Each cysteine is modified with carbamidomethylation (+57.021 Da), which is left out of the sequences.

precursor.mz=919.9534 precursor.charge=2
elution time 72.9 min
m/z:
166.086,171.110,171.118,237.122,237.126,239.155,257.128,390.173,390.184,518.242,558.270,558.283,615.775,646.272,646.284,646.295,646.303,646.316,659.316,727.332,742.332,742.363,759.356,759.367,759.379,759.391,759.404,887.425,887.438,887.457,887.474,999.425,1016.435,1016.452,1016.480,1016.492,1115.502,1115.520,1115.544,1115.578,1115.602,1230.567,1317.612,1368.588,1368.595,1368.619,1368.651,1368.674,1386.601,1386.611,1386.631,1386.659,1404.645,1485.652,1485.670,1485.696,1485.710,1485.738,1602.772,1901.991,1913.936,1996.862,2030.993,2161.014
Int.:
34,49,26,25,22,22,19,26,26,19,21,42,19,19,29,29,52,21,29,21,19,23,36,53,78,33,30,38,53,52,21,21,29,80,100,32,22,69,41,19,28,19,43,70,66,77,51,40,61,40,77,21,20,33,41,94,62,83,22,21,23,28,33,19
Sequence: NFQQQLQEVDSSVVAF
Certainty: 99%
Matched intensity: 28%
Backbone bonds with an ion: 12 of 15
Residues whose order the peaks leave open: N1-Q3
Peak labels:
1016.480 → b8
1485.696 → b13-18
759.379 → b6
1386.631 → b12-18
887.438 → b7
1317.612 → b11
1115.544 → b9
166.086 → y1
646.295 → b5
390.173 → b3
237.122 → y2
742.363 → b6-17
1602.772 → b14
1404.645 → b12
1230.567 → b10
518.242 → b4

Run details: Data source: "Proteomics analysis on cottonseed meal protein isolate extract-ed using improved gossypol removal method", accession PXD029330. The sample was prepared from Gossypium hirsutum. Sample details: material: cottonseed meal protein isolate; treatment: gossypol removal (phosphoric acid in ethanol). The proteins had been digested by trypsin. Spectra from TripleTOF 6600.